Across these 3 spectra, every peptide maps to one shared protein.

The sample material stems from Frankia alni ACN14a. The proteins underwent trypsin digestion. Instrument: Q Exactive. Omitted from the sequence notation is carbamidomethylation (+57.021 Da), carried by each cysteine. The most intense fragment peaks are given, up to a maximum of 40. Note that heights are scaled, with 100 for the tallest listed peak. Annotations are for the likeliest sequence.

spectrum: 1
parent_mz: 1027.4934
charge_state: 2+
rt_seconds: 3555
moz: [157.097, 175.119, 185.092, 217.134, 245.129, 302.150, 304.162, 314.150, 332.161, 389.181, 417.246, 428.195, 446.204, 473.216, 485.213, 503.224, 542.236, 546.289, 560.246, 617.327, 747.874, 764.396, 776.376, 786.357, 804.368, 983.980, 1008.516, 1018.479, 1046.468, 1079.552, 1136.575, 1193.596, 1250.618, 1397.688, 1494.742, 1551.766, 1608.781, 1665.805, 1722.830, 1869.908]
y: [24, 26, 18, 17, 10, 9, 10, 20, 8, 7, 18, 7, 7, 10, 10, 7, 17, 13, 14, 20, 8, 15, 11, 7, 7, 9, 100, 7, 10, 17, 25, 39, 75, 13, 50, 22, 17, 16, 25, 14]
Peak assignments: 175.12 [y1 +R] | 304.16 [y2 +E] | 417.25 [y3 +L] | 546.29 [y4 +E] | 617.33 [y5 +A] | 764.40 [y6 +F] | 1008.52 [y8 +PF] | 1079.55 [y9 +A] | 1136.58 [y10 +G] | 1193.60 [y11 +G] | 1250.62 [y12 +G] | 1397.69 [y13 +F] | 1494.74 [y14 +P] | 747.87 [y14++] | 1551.77 [y15 +G] | 1608.78 [y16 +G] | 1665.81 [y17 +G] | 1722.83 [y18 +G] | 1869.91 [y19 +F] | 983.98 [y20++ +P] | 185.09 [b2 +SP] | 332.16 [b3 +F] | 389.18 [b4 +G] | 446.20 [b5 +G] | 503.22 [b6 +G] | 560.25 [b7 +G] | 804.37 [b9 +PF] | 1046.47 [b13] | 314.15 [b3-H2O] | 428.20 [b5-H2O] | 485.21 [b6-H2O] | 542.24 [b7-H2O] | 786.36 [b9-H2O] | 157.10 [a2] | 776.38 [a9] | 1018.48 [precursor-H2O++] | 217.13 [internal PF-CO] | 245.13 [internal PF] | 302.15 [internal PFG] | 473.22 [internal PFGGGG]
Assignment: SPFGGGGPFGGGAPFFAELER (confidence 99%)

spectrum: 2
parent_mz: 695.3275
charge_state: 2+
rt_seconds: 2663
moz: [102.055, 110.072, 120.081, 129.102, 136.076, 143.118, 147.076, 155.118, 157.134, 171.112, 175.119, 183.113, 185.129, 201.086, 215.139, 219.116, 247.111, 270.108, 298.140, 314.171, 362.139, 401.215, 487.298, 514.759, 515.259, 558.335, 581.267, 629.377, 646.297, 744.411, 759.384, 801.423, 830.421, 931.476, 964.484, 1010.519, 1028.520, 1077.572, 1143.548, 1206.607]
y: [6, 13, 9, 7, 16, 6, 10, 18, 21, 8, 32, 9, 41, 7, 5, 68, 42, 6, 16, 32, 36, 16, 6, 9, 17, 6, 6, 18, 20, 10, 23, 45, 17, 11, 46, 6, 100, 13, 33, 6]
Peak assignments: 175.12 [y1 +R] | 401.22 [y3 +PE] | 515.26 [y4 +N] | 646.30 [y5 +M] | 759.38 [y6 +L] | 830.42 [y7 +A] | 931.48 [y8 +T] | 1028.52 [y9 +P] | 514.76 [y9++] | 1143.55 [y10 +D] | 247.11 [b2 +M(ox)V] | 362.14 [b3 +D] | 1010.52 [y9-H2O] | 183.11 [b2-CH4SO] | 298.14 [b3-CH4SO] | 219.12 [a2] | 102.06 [imm(E)]
Assignment: M(ox)VDPTALMNPER (confidence 99%)
Likely co-fragmented peptide: LAELYGDAAAAGIR/2 at m/z 695.87, with 185.13 [b2] | 314.17 [b3] | 487.30 [y5] | 558.34 [y6] | 629.38 [y7] | 801.42 [y9] | 964.48 [y10] | 1077.57 [y11] | 1206.61 [y12]

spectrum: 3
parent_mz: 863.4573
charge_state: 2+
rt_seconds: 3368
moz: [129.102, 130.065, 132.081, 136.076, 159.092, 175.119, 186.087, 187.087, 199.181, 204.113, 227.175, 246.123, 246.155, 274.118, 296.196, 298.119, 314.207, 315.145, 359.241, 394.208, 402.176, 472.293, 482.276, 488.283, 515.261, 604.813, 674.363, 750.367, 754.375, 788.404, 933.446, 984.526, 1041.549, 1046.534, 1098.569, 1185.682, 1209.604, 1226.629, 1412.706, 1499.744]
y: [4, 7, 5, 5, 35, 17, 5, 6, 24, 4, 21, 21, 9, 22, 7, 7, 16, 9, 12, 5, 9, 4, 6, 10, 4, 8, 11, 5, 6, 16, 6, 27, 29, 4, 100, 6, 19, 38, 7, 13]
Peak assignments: 175.12 [y1 +R] | 246.16 [y2 +A] | 359.24 [y3 +L] | 488.28 [y4 +E] | 674.36 [y5 +W] | 788.40 [y6 +N] | 984.53 [y8 +PV] | 1041.55 [y9 +G] | 1098.57 [y10 +G] | 1226.63 [y11 +Q] | 1412.71 [y12 +W] | 1499.74 [y13 +S] | 750.37 [y13++] | 227.18 [b2 +LL] | 314.21 [b3 +S] | 1209.60 [y11-NH3] | 604.81 [y11-H2O++] | 296.20 [b3-H2O] | 482.28 [b4-H2O] | 199.18 [a2] | 186.09 [internal QG] | 246.12 [internal SW-CO] | 274.12 [internal SW] | 315.15 [internal WQ] | 402.18 [internal SWQ] | 515.26 [internal LSWQ] | 159.09 [imm(W)]
Assignment: LLSWQGGPVNWELAR (confidence 99%)

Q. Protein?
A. Hydrolase (FRAAL6032, Q0RD18).

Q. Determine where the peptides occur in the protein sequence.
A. SPFGGGGPFGGGAPFFAELER (21-41), LLSWQGGPVNWELAR (42-56), MVDPTALMNPER (288-299).

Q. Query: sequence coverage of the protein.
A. 10% of the sequence (48 out of 476 residues).